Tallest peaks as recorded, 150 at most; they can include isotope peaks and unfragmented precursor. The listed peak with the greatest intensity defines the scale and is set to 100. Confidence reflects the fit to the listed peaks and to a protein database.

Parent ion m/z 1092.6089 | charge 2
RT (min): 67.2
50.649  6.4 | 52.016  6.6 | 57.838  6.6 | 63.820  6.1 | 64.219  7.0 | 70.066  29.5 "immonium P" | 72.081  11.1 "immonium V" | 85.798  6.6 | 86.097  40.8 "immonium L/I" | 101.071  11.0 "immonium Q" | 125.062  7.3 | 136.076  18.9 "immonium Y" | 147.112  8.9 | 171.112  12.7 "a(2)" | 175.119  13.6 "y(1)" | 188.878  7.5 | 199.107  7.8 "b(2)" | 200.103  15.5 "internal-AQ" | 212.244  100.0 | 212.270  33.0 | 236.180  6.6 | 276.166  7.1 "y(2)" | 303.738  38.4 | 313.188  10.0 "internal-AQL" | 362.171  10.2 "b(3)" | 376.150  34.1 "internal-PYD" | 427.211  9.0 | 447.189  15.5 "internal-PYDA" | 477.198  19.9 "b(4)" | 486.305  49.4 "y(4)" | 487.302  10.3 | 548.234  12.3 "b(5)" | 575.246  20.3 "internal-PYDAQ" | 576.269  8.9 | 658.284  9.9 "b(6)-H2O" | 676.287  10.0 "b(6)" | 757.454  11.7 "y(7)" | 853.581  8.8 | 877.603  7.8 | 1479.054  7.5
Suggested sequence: TPYDAQLLLAGAGGVGTLPLTR [90%]
Chemical formula: C98H162N26O30; Calculated monoisotopic mass: 2183.1950 Da; Explained intensity: 56%; Bonds covered: 9 of 21; Source protein: Type I restriction enzyme endonuclease subunit (R53137_KAKDMLNK_01138, A0ABM9MXR0); Protein's organism: Fructobacillus tropaeoli; Order not shown by the fragments: T1-P2, L7-V15, G16-L18, P19-L20

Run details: Sample organism: Fructobacillus tropaeoli. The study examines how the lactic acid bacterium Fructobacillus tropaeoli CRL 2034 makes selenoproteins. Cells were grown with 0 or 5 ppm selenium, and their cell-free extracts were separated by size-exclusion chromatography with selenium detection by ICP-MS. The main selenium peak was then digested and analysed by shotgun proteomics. Recorded for this sample: strain: CRL 2034; material: cell-free extract; medium: MRSf; time: 24 h growth; extract: size-exclusion chromatography selenium peak fraction, trypsin digest. Peptides were generated by digestion with trypsin. Instrument: Q Exactive HF, HCD.